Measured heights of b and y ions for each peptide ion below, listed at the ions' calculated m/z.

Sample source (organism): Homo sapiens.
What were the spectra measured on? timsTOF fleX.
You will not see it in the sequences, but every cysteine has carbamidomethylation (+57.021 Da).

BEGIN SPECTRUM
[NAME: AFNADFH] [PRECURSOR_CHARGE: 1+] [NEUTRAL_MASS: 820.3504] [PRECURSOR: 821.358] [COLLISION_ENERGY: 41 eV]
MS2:
750.3206  3474 y6
666.2882  4841 b6
603.2521  6421 y5
519.2198  7686 b5
489.2092  8525 y4
418.1721  8945 y3
404.1928  5894 b4
333.1557  5684 b3
303.1452  10000 y2
END SPECTRUM

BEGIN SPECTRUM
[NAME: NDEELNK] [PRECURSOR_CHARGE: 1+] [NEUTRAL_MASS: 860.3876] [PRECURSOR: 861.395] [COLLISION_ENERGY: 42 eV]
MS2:
747.3519  5752 y6
715.2893  5068 b6
632.3250  4658 y5
601.2464  10000 b5
488.1623  6025 b4
374.2398  8218 y3
END SPECTRUM

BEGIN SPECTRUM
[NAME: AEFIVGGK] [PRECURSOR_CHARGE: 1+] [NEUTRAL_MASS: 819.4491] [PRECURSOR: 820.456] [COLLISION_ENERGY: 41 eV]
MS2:
674.3508  3896 b7
620.3766  4338 y6
617.3293  4192 b6
560.3079  2500 b5
473.3082  3457 y5
461.2395  2279 b4
360.2242  10000 y4
348.1554  7646 b3
261.1557  4854 y3
END SPECTRUM

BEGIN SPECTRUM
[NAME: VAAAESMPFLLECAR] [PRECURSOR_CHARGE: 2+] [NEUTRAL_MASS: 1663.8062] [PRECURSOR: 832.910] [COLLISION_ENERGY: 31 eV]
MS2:
1223.5912  3333 y10
1136.5591  4514 y9
1005.5186  4236 y8
908.4658  2778 y7
904.4233  3264 b9
757.3549  2014 b8
660.3021  4861 b7
535.2293  4236 y4
529.2617  903 b6
442.2296  10000 b5
406.1867  4028 y3
END SPECTRUM

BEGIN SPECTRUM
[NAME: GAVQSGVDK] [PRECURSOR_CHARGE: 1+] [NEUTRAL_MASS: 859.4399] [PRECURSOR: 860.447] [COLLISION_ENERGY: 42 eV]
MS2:
732.3887  5068 y7
714.3417  9575 b8
633.3203  10000 y6
599.3148  6763 b7
505.2617  5068 y5
500.2463  8730 b6
443.2249  8311 b5
418.2296  7466 y4
356.1928  9717 b4
END SPECTRUM

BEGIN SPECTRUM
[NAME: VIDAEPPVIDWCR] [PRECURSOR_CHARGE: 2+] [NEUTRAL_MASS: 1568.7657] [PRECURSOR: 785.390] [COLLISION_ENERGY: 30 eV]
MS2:
1357.6205  8242 y11
1171.5564  6045 y9
1042.5139  5493 y8
821.4404  7583 b8
749.3399  6484 y5
636.2559  7471 y4
625.3192  4724 b6
528.2664  5273 b5
399.2238  5054 b4
213.1598  10000 b2
END SPECTRUM

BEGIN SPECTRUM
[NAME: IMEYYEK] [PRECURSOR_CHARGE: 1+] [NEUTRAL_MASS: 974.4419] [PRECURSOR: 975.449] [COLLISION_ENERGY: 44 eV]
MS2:
862.3651  6250 y6
829.3437  5625 b6
731.3246  4375 y5
700.3011  9375 b5
439.2187  10000 y3
END SPECTRUM

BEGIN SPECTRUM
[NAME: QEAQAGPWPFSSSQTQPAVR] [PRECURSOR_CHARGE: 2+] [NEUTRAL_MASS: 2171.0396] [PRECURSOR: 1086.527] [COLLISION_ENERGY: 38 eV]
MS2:
1286.5801  4138 b12
868.3948  6377 b8
671.3835  4312 y6
528.2413  10000 b5
442.2773  8447 y4
END SPECTRUM

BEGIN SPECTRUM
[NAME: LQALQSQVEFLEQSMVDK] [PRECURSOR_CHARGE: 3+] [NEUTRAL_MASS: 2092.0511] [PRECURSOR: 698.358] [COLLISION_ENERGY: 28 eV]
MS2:
1386.7263  2561 b12
1324.6454  3521 y11
1225.5769  4641 y10
1144.5997  3601 b10
1096.5343  2321 y9
997.5313  7041 b9
949.4659  2800 y8
868.4887  3279 b8
836.3818  10000 y7
770.3716  8721 y13^2
769.4203  5361 b7
707.3392  6802 y6
579.2807  6162 y5
554.3297  6318 b5
548.7708  4241 y9^2
492.2487  4160 y4
426.2711  2080 b4
361.2082  4160 y3
END SPECTRUM

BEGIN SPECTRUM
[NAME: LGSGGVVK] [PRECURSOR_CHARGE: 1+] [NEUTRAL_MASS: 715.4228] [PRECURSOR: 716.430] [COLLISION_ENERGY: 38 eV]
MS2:
471.2562  6836 b6
459.2926  10000 y5
372.1878  2959 b5
345.2496  6631 y3
246.1812  5508 y2
END SPECTRUM

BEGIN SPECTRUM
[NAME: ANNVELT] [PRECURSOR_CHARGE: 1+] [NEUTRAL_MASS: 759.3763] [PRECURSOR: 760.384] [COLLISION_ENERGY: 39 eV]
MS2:
689.3464  4529 y6
641.3253  8472 b6
528.2413  3647 b5
399.1987  4646 b4
300.1302  10000 b3
END SPECTRUM

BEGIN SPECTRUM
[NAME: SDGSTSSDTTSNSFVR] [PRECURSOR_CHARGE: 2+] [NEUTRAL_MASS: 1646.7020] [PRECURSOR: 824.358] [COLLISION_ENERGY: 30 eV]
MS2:
1388.6288  3013 y13
1301.5968  3462 y12
1200.5491  2820 y11
1113.5171  1410 y10
1026.4851  2179 y9
939.3538  2756 b10
911.4581  1794 y8
838.3061  2563 b9
810.4105  1538 y7
737.2584  4167 b8
709.3628  5127 y6
622.3307  1410 y5
622.2314  10000 b7
535.1995  1666 b6
508.2878  3975 y4
448.1674  3655 b5
347.1198  3655 b4
END SPECTRUM

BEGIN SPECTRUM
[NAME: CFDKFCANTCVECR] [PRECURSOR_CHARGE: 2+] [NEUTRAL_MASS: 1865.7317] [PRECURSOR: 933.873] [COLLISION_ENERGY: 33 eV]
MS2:
1169.4496  10000 y9
1043.4073  1035 b8
929.3644  5977 b7
824.3389  6553 y6
423.1333  5864 b3
END SPECTRUM